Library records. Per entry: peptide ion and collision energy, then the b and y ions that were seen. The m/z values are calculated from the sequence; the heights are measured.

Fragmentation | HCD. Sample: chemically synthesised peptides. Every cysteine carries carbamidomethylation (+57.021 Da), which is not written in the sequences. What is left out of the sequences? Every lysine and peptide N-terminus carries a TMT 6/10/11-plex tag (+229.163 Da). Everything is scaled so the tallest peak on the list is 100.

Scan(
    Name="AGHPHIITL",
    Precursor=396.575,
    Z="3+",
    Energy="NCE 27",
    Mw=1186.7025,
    x=np.array([365.203, 421.745, 478.287, 495.288, 132.102, 233.150, 528.811, 358.229, 248.147, 729.399, 592.340]),
    intensity=np.array([100, 78, 28, 24, 22, 22, 4, 3, 2, 2, 1]),
    annotation=["b5++", "b6++", "b7++", "b3", "y1", "y2", "b8++", "b2", "b3++", "b5", "b4"]
)

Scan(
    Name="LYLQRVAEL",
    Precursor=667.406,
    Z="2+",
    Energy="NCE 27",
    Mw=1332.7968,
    x=np.array([601.858, 343.254, 452.284, 991.557, 506.318, 537.337, 619.402, 501.819, 828.494, 261.145, 747.460, 715.410, 332.182, 587.351, 132.102]),
    intensity=np.array([100, 54, 27, 20, 17, 16, 15, 13, 8, 7, 7, 6, 5, 4, 2]),
    annotation=["b8++", "b1", "b5++", "y8", "b2", "b7++", "b3", "b6++", "y7", "y2", "b4", "y6", "y3", "y5", "y1"]
)

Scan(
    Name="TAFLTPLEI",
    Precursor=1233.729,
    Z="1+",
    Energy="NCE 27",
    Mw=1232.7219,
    x=np.array([763.455, 662.407, 1102.635, 549.323, 973.592, 402.255, 471.281, 331.218, 572.329]),
    intensity=np.array([100, 34, 19, 17, 10, 7, 7, 3, 3]),
    annotation=["b5", "b4", "b8", "b3", "b7", "b2", "y4", "b1", "y5"]
)